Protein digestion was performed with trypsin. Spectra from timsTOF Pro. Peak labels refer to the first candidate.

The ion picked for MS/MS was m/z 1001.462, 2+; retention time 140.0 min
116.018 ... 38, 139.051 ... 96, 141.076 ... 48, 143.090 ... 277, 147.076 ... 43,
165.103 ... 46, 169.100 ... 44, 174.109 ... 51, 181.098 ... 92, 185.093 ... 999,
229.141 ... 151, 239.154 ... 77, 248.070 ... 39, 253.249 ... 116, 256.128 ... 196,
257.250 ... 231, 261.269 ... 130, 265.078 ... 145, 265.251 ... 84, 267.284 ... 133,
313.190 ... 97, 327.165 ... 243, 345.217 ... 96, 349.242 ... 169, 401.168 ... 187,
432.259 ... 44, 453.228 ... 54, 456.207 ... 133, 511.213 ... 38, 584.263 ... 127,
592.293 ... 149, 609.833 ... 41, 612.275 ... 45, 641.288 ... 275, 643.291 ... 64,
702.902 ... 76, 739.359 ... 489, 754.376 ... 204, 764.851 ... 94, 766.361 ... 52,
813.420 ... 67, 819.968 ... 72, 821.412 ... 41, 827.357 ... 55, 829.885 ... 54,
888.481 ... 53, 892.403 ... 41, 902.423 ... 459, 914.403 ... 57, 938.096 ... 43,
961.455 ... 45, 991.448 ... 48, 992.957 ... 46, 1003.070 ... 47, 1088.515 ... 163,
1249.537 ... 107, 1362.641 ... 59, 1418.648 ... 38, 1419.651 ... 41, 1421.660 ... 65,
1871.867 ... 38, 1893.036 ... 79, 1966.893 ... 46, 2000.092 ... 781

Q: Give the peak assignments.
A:
m/z 432.259: y4
m/z 592.293: y5
m/z 739.359: y6
m/z 902.423: y7
m/z 1088.515: y9
m/z 1418.648: y12
m/z 185.093: b2
m/z 256.128: b3
m/z 327.165: b4
m/z 456.207: b5
m/z 584.263: b6
m/z 641.288: b7
m/z 754.376: b8
m/z 914.403: b9
m/z 764.851: y13-H2O++
m/z 829.885: y14-NH3++
m/z 1871.867: y17-NH3
m/z 992.957: p-NH3++
m/z 248.070: int(C[Carbamidomethyl]S)
m/z 1419.651: y12 isotope

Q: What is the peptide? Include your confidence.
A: [Acetyl]-AAAAEQGLC[Carbamidomethyl]SVYFC[Carbamidomethyl]GSIR
Est. probability: 0.99
Could also be: -

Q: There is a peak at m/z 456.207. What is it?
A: That peak, m/z 456.207, is b5: the first 5 residues (AAAAE), charge 1+.